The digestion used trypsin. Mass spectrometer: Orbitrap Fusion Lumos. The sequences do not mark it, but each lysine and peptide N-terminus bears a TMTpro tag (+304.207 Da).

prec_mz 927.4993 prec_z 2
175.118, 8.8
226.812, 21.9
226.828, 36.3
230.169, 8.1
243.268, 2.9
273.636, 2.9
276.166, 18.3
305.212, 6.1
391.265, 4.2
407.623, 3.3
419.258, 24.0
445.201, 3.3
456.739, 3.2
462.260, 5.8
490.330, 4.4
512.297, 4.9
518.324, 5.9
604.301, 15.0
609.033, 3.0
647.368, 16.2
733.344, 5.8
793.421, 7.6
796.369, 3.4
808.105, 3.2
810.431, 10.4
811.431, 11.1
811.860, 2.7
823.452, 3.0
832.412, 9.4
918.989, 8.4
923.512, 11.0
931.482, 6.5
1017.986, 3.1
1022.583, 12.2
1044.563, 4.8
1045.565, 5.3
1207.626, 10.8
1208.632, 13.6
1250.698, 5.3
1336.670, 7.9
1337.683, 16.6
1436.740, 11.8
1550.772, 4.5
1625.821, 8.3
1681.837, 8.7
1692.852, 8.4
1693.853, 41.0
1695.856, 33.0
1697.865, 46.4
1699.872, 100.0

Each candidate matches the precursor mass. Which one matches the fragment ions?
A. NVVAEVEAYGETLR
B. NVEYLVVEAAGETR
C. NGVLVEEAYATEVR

It is B, NVEYLVVEAAGETR. Matched b and y ions per candidate: 5 for A, 16 for B and 3 for C.

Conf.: 99%
Assignments:
* 175.118 = y1
* 276.166 = y2
* 305.212 = whole tag
* 391.265 = a1
* 419.258 = b1
* 445.201 = y4-NH3
* 490.330 = a2
* 518.324 = b2
* 604.301 = y6
* 647.368 = b3
* 733.344 = y7
* 810.431 = b4
* 832.412 = y8
* 918.989 = precursor-NH3 2+
* 923.512 = b5
* 931.482 = y9
* 1022.583 = b6
* 1044.563 = y10
* 1045.565 = y10 M+1
* 1207.626 = y11
* 1208.632 = y11 M+1
* 1250.698 = b8
* 1336.670 = y12